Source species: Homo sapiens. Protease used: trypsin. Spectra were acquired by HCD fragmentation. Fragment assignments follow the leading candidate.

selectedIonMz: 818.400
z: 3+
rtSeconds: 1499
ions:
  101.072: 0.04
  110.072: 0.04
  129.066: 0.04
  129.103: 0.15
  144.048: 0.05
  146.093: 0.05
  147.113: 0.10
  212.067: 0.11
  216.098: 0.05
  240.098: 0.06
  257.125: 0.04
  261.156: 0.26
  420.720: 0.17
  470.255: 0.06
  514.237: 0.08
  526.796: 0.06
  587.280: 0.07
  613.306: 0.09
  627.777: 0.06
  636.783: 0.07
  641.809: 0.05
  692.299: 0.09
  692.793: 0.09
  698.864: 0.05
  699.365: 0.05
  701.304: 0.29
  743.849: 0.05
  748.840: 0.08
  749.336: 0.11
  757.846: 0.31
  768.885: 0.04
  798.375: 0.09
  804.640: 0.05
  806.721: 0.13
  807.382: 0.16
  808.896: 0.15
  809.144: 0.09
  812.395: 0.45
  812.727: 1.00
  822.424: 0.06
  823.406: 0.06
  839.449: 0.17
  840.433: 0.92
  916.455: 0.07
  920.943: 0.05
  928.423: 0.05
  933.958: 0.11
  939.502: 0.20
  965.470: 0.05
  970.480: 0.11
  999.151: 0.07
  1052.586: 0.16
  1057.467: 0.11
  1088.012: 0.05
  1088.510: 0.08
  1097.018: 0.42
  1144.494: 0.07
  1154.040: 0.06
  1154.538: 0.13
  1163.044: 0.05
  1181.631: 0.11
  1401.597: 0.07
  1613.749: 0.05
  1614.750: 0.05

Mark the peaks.
y1 +K	147.11
y2 +N	261.16
y6	587.28
y8 +PR	840.43
y8^2	420.72
y9 +V	939.50
y9^2	470.26
y10 +L	1052.59
y10^2	526.80
y11 +E	1181.63
y13^2 +SQ	698.86
y19^2	920.94
y20^2 +V	970.48
b4	514.24
b5 +V	613.31
b10	928.42
b11 +E	1057.47
b12 +S	1144.49
b13^2 +Q	636.78
b14 +E	1401.60
b14^2	701.30
b15^2 +L	757.85
b16 +V	1613.75
b16^2	807.38
b18^2 +PR	933.96
b22^2	1097.02
b23^2 +N	1154.04
y1-H2O	129.10
y8-NH3	823.41
b13-H2O^2	627.78
b14-H2O^2	692.30
b14-NH3^2	692.79
b15-H2O^2	748.84
b15-NH3^2	749.34
b16-H2O^2	798.38
b22-H2O^2	1088.01
b22-NH3^2	1088.51
a1	101.07
precursor-H2O^3	812.40
precursor-NH3^3	812.73
internal-SQ	216.10
y13^2+i	699.37
b23^2+i	1154.54
b16+i	1614.75

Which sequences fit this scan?
QRNDVGGGGSESQELVPRPGGN[+0.9840]NK
Posterior probability: 99%